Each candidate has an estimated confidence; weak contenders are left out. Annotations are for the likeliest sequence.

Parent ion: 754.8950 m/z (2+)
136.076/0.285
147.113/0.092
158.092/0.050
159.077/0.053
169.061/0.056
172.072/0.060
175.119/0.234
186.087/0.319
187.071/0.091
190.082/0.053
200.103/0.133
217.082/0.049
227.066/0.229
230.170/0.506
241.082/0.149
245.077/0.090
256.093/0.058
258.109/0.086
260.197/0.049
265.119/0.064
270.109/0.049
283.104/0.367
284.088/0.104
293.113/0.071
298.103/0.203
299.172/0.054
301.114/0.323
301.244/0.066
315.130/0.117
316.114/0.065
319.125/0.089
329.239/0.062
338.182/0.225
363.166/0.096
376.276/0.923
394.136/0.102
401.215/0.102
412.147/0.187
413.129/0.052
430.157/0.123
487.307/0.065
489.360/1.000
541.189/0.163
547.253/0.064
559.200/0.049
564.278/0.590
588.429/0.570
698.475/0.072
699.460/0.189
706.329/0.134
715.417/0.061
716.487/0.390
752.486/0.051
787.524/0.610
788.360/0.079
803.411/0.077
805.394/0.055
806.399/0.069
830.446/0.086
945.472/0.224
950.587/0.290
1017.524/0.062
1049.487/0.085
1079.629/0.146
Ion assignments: 376.276 y1 +K(tmt); 489.360 y2 +I; 588.429 y3 +V; 716.487 y4 +Q; 787.524 y5 +A; 950.587 y6 +Y; 1079.629 y7 +E; 245.077 b2 +ED; 430.157 b4 +GQ; 559.200 b5 +E; 698.475 y4-H2O; 699.460 y4-NH3; 227.066 b2-H2O; 284.088 b3-H2O; 412.147 b4-H2O; 413.129 b4-NH3; 541.189 b5-H2O; 217.082 a2; 158.092 internal-GQ-CO; 186.087 internal-GQ; 200.103 internal-AQ; 258.109 internal-QE; 265.119 internal-EY-CO; 293.113 internal-EY; 299.172 internal-AQV; 301.114 internal-DGQ; 315.130 internal-GQE; 363.166 internal-YAQ; 136.076 imm. Y; 230.170 whole tag
Peptide matches: {"EDGQEYAQVIK(tmt)": "99%"}
Mods: a TMT 6/10/11-plex tag on K11
Formula: C63[13C]4H106N15[15N]O23
Cleavages seen: 8 of 10
Stretches of unproven order: E1-D2, G3-Q4

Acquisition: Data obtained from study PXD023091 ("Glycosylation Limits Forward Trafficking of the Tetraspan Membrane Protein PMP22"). Sample source (organism): Homo sapiens. The study asks how N-glycosylation and ER quality control factors limit plasma membrane trafficking of PMP22 and its Charcot-Marie-Tooth disease variants. Myc-tagged wild type, glycosylation-deficient N41Q and unstable L16P PMP22 were expressed in HEK293 cells and co-immunoprecipitated with anti-myc beads; interacting proteins were quantified by TMT 6-plex against mock (untagged) controls. The sample: strain: HEK293; material: cell lysate; treatment: anti-myc co-immunoprecipitation (PMP22 bait); extract: anti-myc immunoprecipitate; method: TMT 6-plex, MudPIT LC-MS/MS. Proteins were digested with trypsin. These are HCD spectra.